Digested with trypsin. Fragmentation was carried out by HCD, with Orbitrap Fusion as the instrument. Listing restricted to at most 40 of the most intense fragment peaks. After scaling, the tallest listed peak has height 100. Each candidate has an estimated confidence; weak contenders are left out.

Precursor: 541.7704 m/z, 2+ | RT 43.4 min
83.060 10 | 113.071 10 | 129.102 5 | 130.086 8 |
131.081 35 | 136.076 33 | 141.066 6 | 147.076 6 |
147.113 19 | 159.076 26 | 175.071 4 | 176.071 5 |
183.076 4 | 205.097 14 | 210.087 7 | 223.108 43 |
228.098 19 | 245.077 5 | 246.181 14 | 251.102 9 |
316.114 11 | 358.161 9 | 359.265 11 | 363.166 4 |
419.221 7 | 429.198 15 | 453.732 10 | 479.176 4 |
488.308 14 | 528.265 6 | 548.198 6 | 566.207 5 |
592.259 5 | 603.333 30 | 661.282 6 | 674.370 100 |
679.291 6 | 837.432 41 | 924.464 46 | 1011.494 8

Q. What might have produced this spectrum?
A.
- ASSYADELVK: 99%

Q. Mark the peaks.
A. 129.102: y1-H2O | 130.086: y1-NH3 | 131.081: a2 | 136.076: imm Y | 141.066: b2-H2O | 147.076: int SS-CO | 147.113: y1 | 159.076: b2 | 175.071: int SS | 223.108: int SY-CO | 228.098: b3-H2O | 245.077: int DE | 246.181: y2 | 251.102: int SY | 316.114: int ADE | 358.161: int DEL | 359.265: y3 | 419.221: y7²⁺ | 429.198: int ADEL | 453.732: y8-H2O²⁺ | 479.176: int YADE | 488.308: y4 | 603.333: y5 | 674.370: y6 | 837.432: y7 | 924.464: y8 | 1011.494: y9

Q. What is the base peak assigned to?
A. m/z: 674.370 | Ion: y6 | Description: the last 6 residues (ADELVK), charge 1+